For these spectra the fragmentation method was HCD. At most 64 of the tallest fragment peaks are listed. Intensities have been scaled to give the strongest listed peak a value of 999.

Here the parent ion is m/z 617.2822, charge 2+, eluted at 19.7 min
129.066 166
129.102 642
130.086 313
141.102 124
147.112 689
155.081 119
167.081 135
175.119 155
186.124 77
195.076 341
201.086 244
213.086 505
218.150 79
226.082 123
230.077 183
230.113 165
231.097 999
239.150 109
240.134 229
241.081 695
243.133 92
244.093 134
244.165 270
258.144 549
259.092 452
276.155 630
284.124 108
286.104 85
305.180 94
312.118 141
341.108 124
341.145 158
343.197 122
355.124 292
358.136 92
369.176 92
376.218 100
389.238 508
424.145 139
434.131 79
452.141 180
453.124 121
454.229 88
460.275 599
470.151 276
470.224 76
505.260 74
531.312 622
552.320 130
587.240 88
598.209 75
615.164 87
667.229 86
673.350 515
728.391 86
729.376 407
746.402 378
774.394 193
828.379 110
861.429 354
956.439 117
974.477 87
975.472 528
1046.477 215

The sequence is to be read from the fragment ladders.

In neutral form, the 2+ precursor at m/z 617.2822 has a mass of 1232.550 Da.

y ladder, starting at 19.018 for water plus a proton, read from the C-terminus:
y1 147.112: +128.094 = K
y2 276.155: +129.043 = E
y3 389.238: +113.083 = L/I
y4 460.275: +71.037 = A
y5 531.312: +71.037 = A
y7 746.402: +215.090 = possibly N + T, or Q + S (order not shown)
y8 861.429: +115.027 = D
y9 975.472: +114.043 = N
The last y ion falls 258.09 short of MH+, which corresponds to maybe E + E

Partial sequence: (258.09 Da)ND(215.090 Da)AALEK. Mass does not tell L from I, so L stands for either.

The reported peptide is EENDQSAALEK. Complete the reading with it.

EE accounts for the 258.09 gap (calc. 258.085).
QS accounts for the 215.090 gap (calc. 215.091).
Calculated mass 1232.552 Da; observed 1232.550 Da.

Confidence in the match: near certain
Peaks accounted for:
129.102  y1-H2O
130.086  y1-NH3
147.112  y1
226.082  int EN-H2O
230.077  int ND
230.113  int SAA
231.097  a2
241.081  b2-H2O
243.133  int LE
244.093  int EN
258.144  y2-H2O
259.092  b2
276.155  y2
343.197  int SAAL
355.124  b3-H2O
358.136  int NDQ
389.238  y3
460.275  y4
470.151  b4-H2O
531.312  y5
598.209  b5-H2O
728.391  y7-H2O
729.376  y7-NH3
746.402  y7
861.429  y8
975.472  y9